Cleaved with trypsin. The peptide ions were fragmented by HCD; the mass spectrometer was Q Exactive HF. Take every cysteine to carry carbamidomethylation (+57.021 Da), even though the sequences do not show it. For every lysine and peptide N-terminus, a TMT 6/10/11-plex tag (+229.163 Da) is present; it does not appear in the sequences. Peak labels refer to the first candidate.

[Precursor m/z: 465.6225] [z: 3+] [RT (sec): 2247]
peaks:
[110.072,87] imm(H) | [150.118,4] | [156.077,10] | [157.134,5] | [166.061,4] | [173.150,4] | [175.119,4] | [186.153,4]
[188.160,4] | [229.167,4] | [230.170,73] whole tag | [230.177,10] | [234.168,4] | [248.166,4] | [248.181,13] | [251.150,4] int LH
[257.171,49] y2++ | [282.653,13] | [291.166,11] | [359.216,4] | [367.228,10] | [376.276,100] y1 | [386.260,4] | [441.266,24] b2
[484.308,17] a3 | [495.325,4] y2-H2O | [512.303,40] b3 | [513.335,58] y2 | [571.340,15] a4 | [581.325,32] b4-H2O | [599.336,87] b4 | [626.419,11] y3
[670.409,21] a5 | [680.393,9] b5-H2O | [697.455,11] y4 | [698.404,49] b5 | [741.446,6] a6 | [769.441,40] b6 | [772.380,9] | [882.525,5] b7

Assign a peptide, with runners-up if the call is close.
PNASVALHK
How sure: 99%

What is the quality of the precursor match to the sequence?
The error is +0.7 ppm, given a calculated m/z of 465.6222.

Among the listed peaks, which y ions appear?
y1, y2, y3 and y4.

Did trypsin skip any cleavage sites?
It has none.

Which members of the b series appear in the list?
b2, b3, b4, b5, b6 and b7.